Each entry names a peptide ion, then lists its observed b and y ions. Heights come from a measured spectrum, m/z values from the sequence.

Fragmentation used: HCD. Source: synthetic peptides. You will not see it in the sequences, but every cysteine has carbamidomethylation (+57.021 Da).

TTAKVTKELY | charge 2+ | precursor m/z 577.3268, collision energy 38
182.081	100	y1
203.103	78	b2
274.140	7	b3
295.165	48	y2
365.727	3	b7²⁺
402.235	24	b4
424.208	3	y3
430.248	25	b8²⁺
440.761	16	y7²⁺
476.279	9	y8²⁺
486.790	12	b9²⁺
501.303	72	b5
526.803	5	y9²⁺
552.303	33	y4
602.351	25	b6
653.350	36	y5
730.446	11	b7
752.419	28	y6
859.488	20	b8
880.514	19	y7
951.551	14	y8
972.572	2	b9
1052.599	2	y9

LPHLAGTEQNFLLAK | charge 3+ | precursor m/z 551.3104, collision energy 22
147.113	18	y1
211.144	4	b2
218.150	35	y2
266.666	1	b5²⁺
296.197	4	y5²⁺
331.234	28	y3
345.700	5	b7²⁺
348.203	5	b3
353.218	8	y6²⁺
410.222	44	b8²⁺
417.248	33	y7²⁺
444.318	38	y4
461.287	6	b4
474.251	43	b9²⁺
481.769	9	y8²⁺
531.272	33	b10²⁺
532.324	11	b5
560.803	3	y10²⁺
589.346	11	b6
591.386	50	y5
604.807	27	b11²⁺
661.349	28	b12²⁺
690.393	27	b7
705.429	100	y6
717.891	11	b13²⁺
721.394	4	y13²⁺
753.409	6	b14²⁺
769.920	6	y14²⁺
819.436	37	b8
833.488	59	y7
947.495	10	b9
962.531	7	y8
1061.537	4	b10
1208.606	1	b11
1321.690	2	b12

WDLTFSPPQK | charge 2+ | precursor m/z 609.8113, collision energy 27
147.113	23	y1
302.114	100	b2
415.198	18	b3
469.277	50	y4
516.245	11	b4
556.309	27	y5
703.377	35	y6
750.346	11	b6
804.425	57	y7
917.509	48	y8
1032.536	30	y9

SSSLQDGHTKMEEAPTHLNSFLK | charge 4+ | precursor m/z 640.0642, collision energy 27
147.113	11	y1
175.071	32	b2
262.103	8	b3
528.795	19	y9²⁺
582.635	5	y15³⁺
628.321	12	y16³⁺
647.328	17	y17³⁺
685.670	38	y18³⁺
693.357	10	y12²⁺
728.357	61	y19³⁺
758.877	15	y13²⁺
766.051	32	y20³⁺
795.062	100	y21³⁺
824.073	17	y22³⁺
873.448	13	y15²⁺
941.978	5	y16²⁺
1056.584	6	y9

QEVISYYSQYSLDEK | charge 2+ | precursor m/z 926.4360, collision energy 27
147.113	5	y1
258.108	60	b2
276.155	14	y2
357.177	83	b3
391.182	16	y3
470.261	16	b4
504.266	10	y4
557.293	6	b5
566.761	1	y9²⁺
591.298	26	y5
648.293	1	y10²⁺
691.809	1	y11²⁺
720.356	3	b6
748.351	2	y12²⁺
754.362	21	y6
882.420	9	y7
883.420	4	b7
969.452	54	y8
970.452	16	b8
1098.510	1	b9
1132.516	63	y9
1261.573	1	b10
1295.579	42	y10
1348.606	1	b11
1382.611	100	y11
1495.695	44	y12
1576.717	1	b13
1594.764	22	y13
1705.759	1	b14
1723.806	2	y14

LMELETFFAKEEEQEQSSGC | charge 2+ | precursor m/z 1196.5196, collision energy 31
179.048	89	y1
236.070	83	y2
245.132	14	b2
323.102	48	y3
374.174	100	b3
410.134	56	y4
487.258	13	b4
538.193	36	y5
616.301	10	b5
717.349	12	b6
863.406	11	b14²⁺
864.417	13	b7
1082.523	15	b9
1310.516	14	y11
1339.660	10	b11
1381.554	16	y12
1597.745	13	b13

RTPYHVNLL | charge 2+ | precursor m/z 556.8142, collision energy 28
132.102	1	y1
245.186	4	y2
258.156	2	b2
328.169	24	b5²⁺
359.229	3	y3
377.703	15	b6²⁺
434.725	100	b7²⁺
458.297	1	y4
491.267	39	b8²⁺
518.272	9	b4
595.356	2	y5
655.331	17	b5
754.399	14	b6
855.472	1	y7
868.442	4	b7
956.520	1	y8
981.526	1	b8

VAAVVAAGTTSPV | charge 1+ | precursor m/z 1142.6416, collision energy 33
171.113	14	b2
215.139	39	y2
242.150	59	b3
302.171	9	y3
341.218	100	b4
440.287	32	b5
511.324	41	b6
561.288	1	y6
582.361	22	b7
639.382	17	b8
703.362	2	y8
740.430	6	b9

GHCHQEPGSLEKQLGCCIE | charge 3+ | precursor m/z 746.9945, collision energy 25
148.060	45	y1
178.063	6	b3²⁺
195.088	10	b2
261.145	32	y2
355.118	7	b3
375.143	37	b6²⁺
421.175	23	y3
423.669	8	b7²⁺
452.180	8	b8²⁺
492.177	11	b4
495.696	24	b9²⁺
552.238	21	b10²⁺
616.759	28	b11²⁺
620.236	13	b5
638.227	7	y5
680.807	13	b12²⁺
744.836	30	b13²⁺
745.853	24	y13²⁺
749.278	82	b6
751.311	11	y6
801.378	61	b14²⁺
829.889	22	b15²⁺
909.904	65	b16²⁺
989.919	100	b17²⁺
1007.465	17	y8
1046.462	26	b18²⁺
1103.469	8	b10
1136.507	10	y9
1232.511	19	b11
1249.592	6	y10

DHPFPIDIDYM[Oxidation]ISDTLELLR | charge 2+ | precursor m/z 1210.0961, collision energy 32
175.119	17	y1
253.093	100	b2
288.203	3	y2
350.146	29	b3
401.287	10	y3
497.214	36	b4
530.330	4	y4
744.461	17	y6
822.378	5	b7
859.488	3	y7
946.520	12	y8
961.993	20	y16²⁺
1050.489	3	b9
1059.604	5	y9
1084.053	14	y18²⁺
1369.703	4	y11

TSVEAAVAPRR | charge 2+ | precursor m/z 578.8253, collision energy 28
175.119	56	y1
189.087	12	b2
370.730	100	y7²⁺
417.198	14	b4
428.273	40	y3
435.251	19	y8²⁺
484.785	40	y9²⁺
499.310	44	y4
528.301	18	y10²⁺
598.378	20	y5
669.415	56	y6
740.453	62	y7
869.495	20	y8
982.532	49	b10

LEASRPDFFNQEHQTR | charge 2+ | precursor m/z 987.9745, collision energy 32
175.119	27	y1
243.134	15	b2
541.284	34	y4
557.304	34	b5
769.384	94	b7
866.911	100	y14²⁺
900.919	27	b15²⁺
1059.497	24	y8
1206.565	91	y9
1418.645	66	y11
1434.665	32	b12